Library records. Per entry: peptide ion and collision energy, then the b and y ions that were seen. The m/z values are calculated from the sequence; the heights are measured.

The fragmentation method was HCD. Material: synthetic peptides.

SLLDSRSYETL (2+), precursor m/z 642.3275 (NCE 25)
<pre>
[132.102] 0.28 y1
[201.123] 0.76 b2
[233.150] 0.81 y2
[314.207] 0.12 b3
[362.192] 0.07 y3
[526.256] 0.17 b9++
[542.269] 0.19 y9++
[576.780] 0.79 b10++
[672.367] 0.07 b6
[759.400] 0.10 b7
[768.389] 0.06 y6
[855.421] 0.22 y7
[922.463] 0.29 b8
[970.448] 0.62 y8
[1051.505] 1.00 b9
[1083.532] 0.96 y9
[1152.553] 0.27 b10
</pre>

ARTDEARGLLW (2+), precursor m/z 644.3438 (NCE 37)
<pre>
[205.097] 0.73 y1
[228.146] 0.29 b2
[318.181] 0.34 y2
[329.193] 0.10 b3
[400.704] 0.41 b7++
[429.215] 0.18 b8++
[444.220] 1.00 b4
[485.757] 0.35 b9++
[542.299] 0.38 b10++
[573.263] 0.54 b5
[608.825] 0.08 y10++
[715.425] 0.64 y6
[844.468] 0.76 y7
[959.495] 0.43 y8
[1060.542] 0.95 y9
</pre>

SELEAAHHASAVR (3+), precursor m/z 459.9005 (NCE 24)
<pre>
[175.119] 0.01 y1
[217.082] 0.32 b2
[274.187] 0.01 y2
[320.680] 0.02 y6++
[330.166] 0.04 b3
[345.224] 0.01 y3
[389.209] 0.06 y7++
[424.728] 0.06 y8++
[432.257] 0.02 y4
[438.204] 0.01 b8++
[459.209] 0.01 b4
[460.246] 0.38 y9++
[473.723] 0.01 b9++
[503.294] 0.04 y5
[517.239] 0.01 b10++
[524.768] 0.38 y10++
[530.246] 0.01 b5
[552.757] 0.01 b11++
[581.310] 1.00 y11++
[601.283] 0.01 b6
[640.353] 0.05 y6
[645.831] 0.04 y12++
[738.342] 0.01 b7
[777.411] 0.01 y7
[848.449] 0.01 y8
[919.486] 0.01 y9
</pre>

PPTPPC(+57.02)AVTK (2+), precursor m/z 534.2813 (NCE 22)
<pre>
[147.113] 0.11 y1
[195.113] 0.06 b2
[248.160] 0.24 y2
[296.160] 0.36 b3
[386.705] 0.26 y7++
[437.229] 0.11 y8++
[485.755] 1.00 y9++
[675.349] 0.08 y6
[721.334] 0.09 b7
[772.402] 0.65 y7
[820.402] 0.37 b8
[873.450] 0.25 y8
[921.450] 0.10 b9
[970.503] 0.23 y9
</pre>

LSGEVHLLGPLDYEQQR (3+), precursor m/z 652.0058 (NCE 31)
<pre>
[175.119] 0.14 y1
[201.123] 0.40 b2
[258.145] 0.01 b3
[303.178] 0.09 y2
[312.161] 0.05 b6++
[362.175] 0.05 y5++
[368.703] 0.06 b7++
[387.187] 0.02 b4
[431.236] 0.34 y3
[453.756] 0.04 b9++
[486.256] 0.01 b5
[502.282] 0.08 b10++
[524.757] 0.21 y8++
[553.267] 0.10 y9++
[560.279] 0.50 y4
[616.338] 0.06 b12++
[623.315] 0.44 b6
[723.342] 0.81 y5
[734.881] 0.21 y12++
[736.399] 0.43 b7
[784.415] 0.09 y13++
[838.369] 1.00 y6
[849.483] 0.21 b8
[877.447] 0.40 y15++
[906.504] 0.44 b9
[920.963] 0.78 y16++
[951.453] 0.26 y7
[1003.557] 0.02 b10
[1048.506] 0.29 y8
[1105.527] 0.69 y9
[1116.641] 0.02 b11
[1218.611] 0.36 y10
[1231.668] 0.10 b12
[1331.695] 0.13 y11
</pre>

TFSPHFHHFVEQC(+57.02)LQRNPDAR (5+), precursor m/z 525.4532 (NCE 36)
<pre>
[175.119] 0.34 y1
[246.156] 1.00 y2
[249.123] 0.06 b2
[458.236] 0.08 y4
[485.265] 0.08 y8++
[496.230] 0.07 b8++
[565.280] 0.10 y9++
[629.309] 0.07 y10++
[685.331] 0.07 y16+++
[693.831] 0.10 y11++
[743.365] 0.20 y12++
[884.407] 0.10 b14++
[885.429] 0.10 y14++
</pre>